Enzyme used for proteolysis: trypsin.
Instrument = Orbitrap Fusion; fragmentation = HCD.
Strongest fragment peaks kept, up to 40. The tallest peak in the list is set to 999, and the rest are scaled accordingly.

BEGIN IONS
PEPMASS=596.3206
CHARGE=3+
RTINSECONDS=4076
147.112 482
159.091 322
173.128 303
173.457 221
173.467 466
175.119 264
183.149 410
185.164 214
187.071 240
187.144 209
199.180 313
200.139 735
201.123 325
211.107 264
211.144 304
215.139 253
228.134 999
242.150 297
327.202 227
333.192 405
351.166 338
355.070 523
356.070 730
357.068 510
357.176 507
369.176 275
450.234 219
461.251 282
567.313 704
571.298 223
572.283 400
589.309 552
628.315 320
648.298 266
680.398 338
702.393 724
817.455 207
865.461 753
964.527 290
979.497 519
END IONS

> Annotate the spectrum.
y1+ 147.112 | immonium W 159.091 | PI-CO internal 183.149 | a2+ 200.139 | b2-NH3+ 211.107 | PI internal 211.144 | b2+ 228.134 | IQ internal 242.150 | y2+ 333.192 | b3+ 357.176 | y3+ 461.251 | b5+ 567.313 | y4-H2O+ 571.298 | y4-NH3+ 572.283 | y4+ 589.309 | b6+ 680.398 | y5+ 702.393 | y6+ 865.461 | y7+ 979.497

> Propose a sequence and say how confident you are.
VQEPIIQNYIQQWK
Estimated probability: 0.99

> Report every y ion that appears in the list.
y1, y2, y3, y4, y5, y6 and y7.

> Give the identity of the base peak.
m/z 228.134: b2+, the first 2 residues (VQ), charge 1+.

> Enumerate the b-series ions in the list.
b2, b3, b5 and b6.